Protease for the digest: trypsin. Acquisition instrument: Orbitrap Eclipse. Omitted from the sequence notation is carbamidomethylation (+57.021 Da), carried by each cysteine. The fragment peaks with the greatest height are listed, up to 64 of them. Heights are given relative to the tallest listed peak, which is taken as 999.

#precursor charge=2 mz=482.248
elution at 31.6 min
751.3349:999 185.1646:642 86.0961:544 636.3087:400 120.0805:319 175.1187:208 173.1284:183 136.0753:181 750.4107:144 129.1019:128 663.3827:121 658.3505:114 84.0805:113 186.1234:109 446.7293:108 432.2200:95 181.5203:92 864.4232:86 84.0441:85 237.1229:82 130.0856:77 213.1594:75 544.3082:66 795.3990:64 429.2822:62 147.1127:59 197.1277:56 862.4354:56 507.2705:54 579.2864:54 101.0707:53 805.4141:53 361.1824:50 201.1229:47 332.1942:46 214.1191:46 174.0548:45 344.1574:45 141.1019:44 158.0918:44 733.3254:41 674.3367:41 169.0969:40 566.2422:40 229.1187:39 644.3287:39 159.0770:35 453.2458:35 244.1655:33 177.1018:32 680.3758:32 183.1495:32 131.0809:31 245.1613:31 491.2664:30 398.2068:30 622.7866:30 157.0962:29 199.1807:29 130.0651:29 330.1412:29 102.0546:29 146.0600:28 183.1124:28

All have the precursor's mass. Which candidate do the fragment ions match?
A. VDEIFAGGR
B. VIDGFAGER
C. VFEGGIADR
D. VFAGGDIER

VIDGFAGER, option B. Compare the matched b and y ions: 3 for A, 8 for B, 3 for C and 3 for D.

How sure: 0.99
Peaks accounted for: y1 +R 175.1187 | y3 +GE 361.1824 | y4 +A 432.2200 | y5 +F 579.2864 | y6 +G 636.3087 | y7 +D 751.3349 | y8 +I 864.4232 | b2 +VI 213.1594 | y1-NH3 158.0918 | y3-NH3 344.1574 | y7-H2O 733.3254 | a2 185.1646 | int(ID-CO) 201.1229 | int(ID) 229.1187 | imm E-H2O 84.0441 | imm L/I 86.0961 | imm E 102.0546 | imm F 120.0805